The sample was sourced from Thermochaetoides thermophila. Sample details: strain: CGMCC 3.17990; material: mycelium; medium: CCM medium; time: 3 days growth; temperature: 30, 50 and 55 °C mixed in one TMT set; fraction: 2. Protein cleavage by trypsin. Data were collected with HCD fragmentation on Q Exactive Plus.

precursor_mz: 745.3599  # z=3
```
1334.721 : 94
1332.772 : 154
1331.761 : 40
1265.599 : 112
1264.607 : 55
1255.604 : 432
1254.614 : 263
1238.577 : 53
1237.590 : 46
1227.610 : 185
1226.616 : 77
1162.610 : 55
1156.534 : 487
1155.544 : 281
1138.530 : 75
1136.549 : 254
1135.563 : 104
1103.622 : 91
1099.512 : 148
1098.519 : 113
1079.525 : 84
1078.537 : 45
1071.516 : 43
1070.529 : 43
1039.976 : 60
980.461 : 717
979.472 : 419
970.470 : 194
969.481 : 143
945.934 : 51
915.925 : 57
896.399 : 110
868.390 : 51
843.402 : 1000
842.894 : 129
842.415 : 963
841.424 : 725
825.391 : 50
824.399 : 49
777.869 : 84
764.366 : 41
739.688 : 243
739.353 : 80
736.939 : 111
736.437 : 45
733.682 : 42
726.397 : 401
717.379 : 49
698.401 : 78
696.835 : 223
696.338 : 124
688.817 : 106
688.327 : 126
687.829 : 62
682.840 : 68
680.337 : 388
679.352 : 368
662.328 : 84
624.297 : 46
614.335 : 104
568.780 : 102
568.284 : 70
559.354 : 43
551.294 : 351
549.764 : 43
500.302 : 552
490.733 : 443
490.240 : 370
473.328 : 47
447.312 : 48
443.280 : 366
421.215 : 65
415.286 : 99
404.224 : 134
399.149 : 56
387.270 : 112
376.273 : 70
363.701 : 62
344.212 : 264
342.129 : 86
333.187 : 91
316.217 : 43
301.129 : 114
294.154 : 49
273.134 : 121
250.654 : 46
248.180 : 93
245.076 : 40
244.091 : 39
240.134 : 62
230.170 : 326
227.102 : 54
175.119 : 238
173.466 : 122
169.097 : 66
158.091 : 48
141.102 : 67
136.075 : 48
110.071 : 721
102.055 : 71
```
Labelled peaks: 175.119 y1 +R; 333.187 y3 +GT; 404.224 y4 +A; 551.294 y5 +F; 680.337 y6 +Q[+0.9840]; 843.402 y7 +Y; 980.461 y8 +H; 490.733 y8++; 1079.525 y9 +V; 1136.549 y10 +G; 568.780 y10++; 1265.599 y11 +E; 896.399 y16++; 945.934 y17++ +V; 344.212 b1 +[+229.1629]-N; 443.280 b2 +V; 500.302 b3 +G; 726.397 b5 +PE; 841.424 b6 +D; 969.481 b7 +Q; 1098.519 b8 +E; 1155.544 b9 +G; 1254.614 b10 +V; 696.338 b11++ +H; 777.869 b12++ +Y; 915.925 b14++ +Q[+0.9840]F; 158.091 y1-NH3; 662.328 y6-H2O; 825.391 y7-H2O; 624.297 y11-H2O++; 688.327 y12-H2O++; 688.817 y12-NH3++; 824.399 b6-NH3; 1138.530 b9-NH3; 1237.590 b10-NH3; 687.829 b11-NH3++; 316.217 a1; 415.286 a2; 698.401 a5; 1070.529 a8; 1226.616 a10; 739.353 p-H2O+++; 739.688 p-NH3+++; 227.102 internal PE; 244.091 internal DQ; 245.076 internal ED; 273.134 internal HY-CO; 294.154 internal GVH; 301.129 internal HY; 342.129 internal PED; 399.149 internal GPED; 102.055 imm. E; 110.071 imm. H; 136.075 imm. Y; 230.170 whole tag
Proposed sequence: [+229.1629]-NVGPEDQEGVHYQ[+0.9840]FAGTR
Assignment confidence: low, 60%
Competing matches: [+229.1629]-NVGPEDQEGVHYQFAGTR isolated at M+1 - very low, 30%; [+229.1629]-NVGPEDQ[+0.9840]EGVHYQFAGTR - very low, 5%
Protein: nitric oxide dioxygenase (CTHT_0019520, G0S336)
Organism: Chaetomium thermophilum
Neutral mass: 2233.058 Da